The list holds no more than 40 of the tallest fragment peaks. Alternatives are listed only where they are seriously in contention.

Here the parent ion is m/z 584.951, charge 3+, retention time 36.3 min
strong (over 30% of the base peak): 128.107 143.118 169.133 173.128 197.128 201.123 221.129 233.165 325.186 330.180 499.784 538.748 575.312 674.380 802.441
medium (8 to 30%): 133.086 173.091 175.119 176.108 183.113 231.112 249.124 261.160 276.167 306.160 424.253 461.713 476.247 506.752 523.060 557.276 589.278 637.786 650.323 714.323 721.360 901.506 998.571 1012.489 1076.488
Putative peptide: VTFLDTPGHAAFSSM(ox)R, probability 0.90
Molecular formula: C77H117N21O24S
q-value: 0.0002
Protein match: Translation initiation factor IF-2 (infB, Q9AC25)
Residues: 557-572
Precursor neutral mass: 1751.831 Da
Fragment matches: y1 +R = 175.119; y6 = 714.323; y8^2 +HA = 461.713; y10 +PG = 1076.488; y10^2 = 538.748; y11^2 +T = 589.278; b2 +VT = 201.123; y6-CH4SO = 650.323; y7-CH4SO = 721.360; y10-CH4SO = 1012.489; y10-CH4SO^2 = 506.752; y11-CH4SO^2 = 557.276; y12-H2O^2 = 637.786; b2-H2O = 183.113; b3-H2O = 330.180; a2 = 173.128

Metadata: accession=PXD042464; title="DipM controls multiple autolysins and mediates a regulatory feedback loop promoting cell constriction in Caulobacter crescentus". The specimen is from Caulobacter vibrioides. Conditions of this sample: strain: NA1000 derivative; material: cells; extract: anti-FLAG co-immunoprecipitation after formaldehyde crosslinking. The digest was prepared with trypsin. The mass spectrometer used was Q Exactive Plus, with HCD as the fragmentation method.